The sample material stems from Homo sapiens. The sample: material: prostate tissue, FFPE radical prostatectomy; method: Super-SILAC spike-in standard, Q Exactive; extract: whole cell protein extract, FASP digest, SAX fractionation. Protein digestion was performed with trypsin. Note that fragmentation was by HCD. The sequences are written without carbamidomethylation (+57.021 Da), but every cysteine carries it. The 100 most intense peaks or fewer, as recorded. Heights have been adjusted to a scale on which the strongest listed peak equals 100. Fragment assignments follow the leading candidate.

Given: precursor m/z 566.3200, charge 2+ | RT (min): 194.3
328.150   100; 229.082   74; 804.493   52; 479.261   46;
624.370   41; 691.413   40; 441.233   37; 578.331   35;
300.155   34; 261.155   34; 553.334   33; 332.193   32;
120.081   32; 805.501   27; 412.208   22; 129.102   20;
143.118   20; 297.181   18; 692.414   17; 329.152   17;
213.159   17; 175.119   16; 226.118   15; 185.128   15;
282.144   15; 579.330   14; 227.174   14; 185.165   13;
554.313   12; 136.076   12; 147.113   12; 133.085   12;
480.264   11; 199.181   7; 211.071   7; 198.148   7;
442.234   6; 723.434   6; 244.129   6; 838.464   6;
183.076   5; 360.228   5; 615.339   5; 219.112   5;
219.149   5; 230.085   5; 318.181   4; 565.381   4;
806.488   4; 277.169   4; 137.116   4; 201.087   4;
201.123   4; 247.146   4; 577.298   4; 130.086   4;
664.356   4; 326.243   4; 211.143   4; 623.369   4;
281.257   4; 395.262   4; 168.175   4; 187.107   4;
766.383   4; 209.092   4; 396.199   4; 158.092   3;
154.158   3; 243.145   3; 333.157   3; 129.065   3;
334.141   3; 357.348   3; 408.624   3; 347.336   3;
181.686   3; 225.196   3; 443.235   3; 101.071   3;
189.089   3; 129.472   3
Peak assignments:
  147.113 y1 +K
  261.155 y2 +N
  332.193 y3 +A
  479.261 y4 +F
  578.331 y5 +V
  691.413 y6 +L
  804.493 y7 +L
  229.082 b2 +[Acetyl]-DA
  328.150 b3 +V
  441.233 b4 +L
  554.313 b5 +L
  129.102 y1-H2O
  130.086 y1-NH3
  243.145 y2-H2O
  244.129 y2-NH3
  211.071 b2-H2O
  201.087 a2
  300.155 a3
  185.165 VL-CO internal
  199.181 LL-CO internal
  213.159 VL internal
  219.112 FA internal
  219.149 VF-CO internal
  227.174 LL internal
  247.146 VF internal
  318.181 VFA internal
  326.243 VLL internal
  333.157 FAN internal
  360.228 LVF internal
  120.081 F immonium
  230.085 b2 iso1
  329.152 b3 iso1
  442.234 b4 iso1
  443.235 b4 iso2
  480.264 y4 iso1
  579.330 y5 iso1
  692.414 y6 iso1
  805.501 y7 iso1
Ranked matches:
  [Acetyl]-DAVLLVFANK (confidence 0.90)
PTMs: acetylation on the N-terminus | Elemental formula: C53H86N12O15 | Monoisotopic mass: 1130.6336 Da | Precursor error: -7.2 ppm | Matched intensity: 69%